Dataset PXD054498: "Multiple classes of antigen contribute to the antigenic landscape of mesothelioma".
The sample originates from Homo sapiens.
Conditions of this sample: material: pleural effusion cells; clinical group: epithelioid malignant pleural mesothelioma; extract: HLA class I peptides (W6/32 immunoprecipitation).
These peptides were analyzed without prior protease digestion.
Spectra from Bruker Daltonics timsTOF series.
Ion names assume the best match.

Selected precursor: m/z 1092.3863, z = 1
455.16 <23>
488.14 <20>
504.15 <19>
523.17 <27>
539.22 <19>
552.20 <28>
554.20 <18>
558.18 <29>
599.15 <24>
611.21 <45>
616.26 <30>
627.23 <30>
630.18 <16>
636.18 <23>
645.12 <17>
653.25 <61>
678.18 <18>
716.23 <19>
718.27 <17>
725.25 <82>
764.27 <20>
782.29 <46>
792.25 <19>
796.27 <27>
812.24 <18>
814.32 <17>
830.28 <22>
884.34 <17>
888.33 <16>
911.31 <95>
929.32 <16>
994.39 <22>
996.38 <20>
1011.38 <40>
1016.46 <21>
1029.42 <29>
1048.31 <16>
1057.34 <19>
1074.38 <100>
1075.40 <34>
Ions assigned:
| m/z | ion |
|---|---|
| 539.22 | y6 |
| 653.25 | y7 +N |
| 929.32 | y9 +M(ox)E |
| 554.20 | b4 |
| 611.21 | b5 +G |
| 725.25 | b7 +GG |
| 782.29 | b8 +G |
| 911.31 | b9 +E |
| 718.27 | b8-CH4SO |
| 764.27 | b8-H2O |
| 1074.38 | precursor-H2O |
| 1075.40 | precursor-NH3 |
Likeliest peptide: YM(ox)ENGGGGEY (0.99)
Chemical formula: C45H61N11O19S | Monoisotopic mass: 1091.3866 Da | Error: -6.9 ppm | Backbone bonds with an ion: 7 of 9 | From protein: Complement C1s subcomponent (C1S, P09871) | Protein positions: 392-401 | Precursor neutral mass: 1091.379 Da | Residues the ladder does not order: M2-E3